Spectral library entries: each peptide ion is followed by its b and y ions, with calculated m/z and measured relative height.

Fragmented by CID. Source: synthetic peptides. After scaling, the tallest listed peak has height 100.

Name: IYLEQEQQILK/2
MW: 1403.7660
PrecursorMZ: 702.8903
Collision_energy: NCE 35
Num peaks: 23
260.197 35 y2
277.155 38 b2
315.203 1 y5(2+)
373.281 29 y3
390.239 22 b3
443.753 5 y7(2+)
501.340 26 y4
508.275 2 y8(2+)
519.281 21 b4
564.817 67 y9(2+)
629.398 36 y5
646.348 27 y10(2+)
647.340 19 b5
758.441 48 y6
776.383 16 b6
886.499 68 y7
904.441 19 b7
1015.542 90 y8
1032.500 33 b8
1128.626 100 y9
1145.584 90 b9
1258.668 75 b10
1291.689 3 y10

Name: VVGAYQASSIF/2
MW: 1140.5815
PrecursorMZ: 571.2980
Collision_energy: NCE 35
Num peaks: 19
166.086 18 y1
199.144 1 b2
256.166 1 b3
279.170 3 y2
327.203 3 b4
366.202 4 y3
453.234 6 y4
490.266 8 b5
524.271 10 y5
618.325 13 b6
652.330 6 y6
689.362 8 b7
776.394 7 b8
815.393 2 y7
863.426 9 b9
886.430 1 y8
943.452 1 y9
976.510 100 b10
1042.520 1 y10

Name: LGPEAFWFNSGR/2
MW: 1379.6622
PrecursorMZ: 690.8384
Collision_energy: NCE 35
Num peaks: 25
232.140 1 y2
268.166 1 b3
319.172 4 y3
383.685 1 y6(2+)
397.208 3 b4
433.215 13 y4
457.219 1 y7(2+)
468.245 10 b5
492.738 1 y8(2+)
557.259 1 y9(2+)
580.284 28 y5
605.786 100 y10(2+)
615.314 17 b6
634.296 11 y11(2+)
766.363 45 y6
801.393 12 b7
913.432 51 y7
948.461 7 b8
984.469 19 y8
1062.504 1 b9
1113.511 2 y9
1149.536 1 b10
1206.558 1 b11
1210.564 2 y10
1267.585 1 y11

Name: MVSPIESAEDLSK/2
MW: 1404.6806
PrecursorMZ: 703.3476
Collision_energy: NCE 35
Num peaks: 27
231.116 17 b2
234.145 3 y2
318.148 25 b3
347.229 4 y3
375.187 2 y7(2+)
415.201 2 b4
462.256 7 y4
496.251 4 y9(2+)
528.285 5 b5
544.777 68 y10(2+)
588.293 100 y11(2+)
591.298 10 y5
637.827 8 y12(2+)
657.328 11 b6
662.336 13 y6
744.360 4 b7
749.368 23 y7
815.397 5 b8
878.410 19 y8
944.439 4 b9
991.494 5 y9
1059.466 4 b10
1088.547 95 y10
1172.550 5 b11
1175.579 92 y11
1259.582 5 b12
1274.647 3 y12

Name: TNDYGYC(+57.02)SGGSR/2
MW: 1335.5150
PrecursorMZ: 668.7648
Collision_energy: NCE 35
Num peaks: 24
216.098 11 b2
262.151 2 y2
319.172 5 y3
331.125 27 b3
376.194 14 y4
422.174 1 y8(2+)
463.226 24 y5
494.188 16 b4
503.706 3 y9(2+)
551.210 9 b5
561.219 5 y10(2+)
618.241 4 y11(2+)
623.257 65 y6
714.273 15 b6
786.320 23 y7
843.341 100 y8
874.304 6 b7
961.336 5 b8
1006.405 44 y9
1018.357 2 b9
1075.379 1 b10
1121.432 47 y10
1162.411 2 b11
1235.475 1 y11

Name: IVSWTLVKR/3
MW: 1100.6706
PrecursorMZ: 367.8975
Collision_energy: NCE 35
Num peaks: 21
152.111 1 y2(2+)
175.119 1 y1
201.645 1 y3(2+)
213.160 10 b2
258.187 1 y4(2+)
300.192 1 b3
303.214 1 y2
308.711 1 y5(2+)
401.750 1 y6(2+)
402.282 1 y3
445.266 100 y7(2+)
464.287 1 b8(2+)
486.271 3 b4
494.801 11 y8(2+)
515.366 1 y4
587.319 1 b5
616.414 1 y5
700.403 1 b6
799.471 1 b7
802.493 1 y6
889.525 1 y7

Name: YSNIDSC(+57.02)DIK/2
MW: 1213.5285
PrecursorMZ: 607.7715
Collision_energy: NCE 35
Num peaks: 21
251.103 11 b2
260.197 10 y2
311.647 1 y5(2+)
365.146 15 b3
369.160 1 y6(2+)
375.224 3 y3
425.702 1 y7(2+)
478.230 19 b4
482.724 7 y8(2+)
526.240 3 y9(2+)
535.254 7 y4
593.257 9 b5
622.286 23 y5
680.289 1 b6
737.313 100 y6
840.319 1 b7
850.398 23 y7
955.346 12 b8
964.440 38 y8
1051.472 12 y9
1068.430 4 b9

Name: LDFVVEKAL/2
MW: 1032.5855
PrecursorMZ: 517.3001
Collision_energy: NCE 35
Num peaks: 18
203.139 11 y2
229.118 21 b2
280.176 1 y5(2+)
331.234 18 y3
376.187 28 b3
403.245 19 y7(2+)
416.234 8 b7(2+)
451.753 61 b8(2+)
460.277 45 y4
475.255 43 b4
559.345 100 y5
574.324 23 b5
658.413 33 y6
703.366 17 b6
805.482 51 y7
831.461 22 b7
902.498 65 b8
920.509 5 y8